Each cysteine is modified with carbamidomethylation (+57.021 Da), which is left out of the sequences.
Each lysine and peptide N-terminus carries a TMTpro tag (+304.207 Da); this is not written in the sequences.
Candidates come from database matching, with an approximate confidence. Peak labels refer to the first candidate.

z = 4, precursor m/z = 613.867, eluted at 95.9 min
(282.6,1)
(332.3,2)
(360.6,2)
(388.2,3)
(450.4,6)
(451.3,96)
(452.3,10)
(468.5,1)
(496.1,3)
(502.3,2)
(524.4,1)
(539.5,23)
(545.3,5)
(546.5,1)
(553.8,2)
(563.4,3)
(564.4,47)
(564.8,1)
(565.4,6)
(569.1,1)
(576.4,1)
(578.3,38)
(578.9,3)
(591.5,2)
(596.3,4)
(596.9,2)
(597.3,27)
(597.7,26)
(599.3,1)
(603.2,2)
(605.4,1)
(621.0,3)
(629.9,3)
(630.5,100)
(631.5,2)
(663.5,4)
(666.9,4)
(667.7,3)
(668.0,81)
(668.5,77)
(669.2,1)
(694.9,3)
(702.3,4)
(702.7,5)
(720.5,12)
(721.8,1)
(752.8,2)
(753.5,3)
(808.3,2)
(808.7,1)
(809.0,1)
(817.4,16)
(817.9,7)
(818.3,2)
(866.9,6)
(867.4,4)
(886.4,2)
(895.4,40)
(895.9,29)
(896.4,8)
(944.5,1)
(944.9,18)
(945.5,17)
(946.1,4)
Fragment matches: {"y1 +K": 451.3, "y2 +L": 564.4, "y3 +V": 663.5, "y4 +G": 720.5, "b9^2": 666.9, "b11^2 +AT": 752.8, "b12^2 +E": 817.4, "b13^2 +V": 866.9, "b14^2 +G": 895.4, "b15^2 +V": 944.9, "y1 M+1": 452.3}
ID: LPHYAGYLIATEVGVLK - very strong
Molecular formula: C104[13C]14H188N22[15N]4O29; Explained intensity: 32%; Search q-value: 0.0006; From protein: Phosphoglycerate kinase (pgk, A0A291Q5S5); Position in protein: 168-184; Order not fixed by the main ion series: L1-I9, A10-T11

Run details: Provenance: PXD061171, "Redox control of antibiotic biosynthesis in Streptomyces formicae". This sample is of Streptomyces formicae origin. The sample: material: whole-cell biomass; medium: SFM agar; time: 5 days growth. Cleavage enzyme: trypsin. Fragmentation was carried out by CID, with Orbitrap Eclipse as the instrument. The fragment scans are low resolution (about ±0.5 m/z).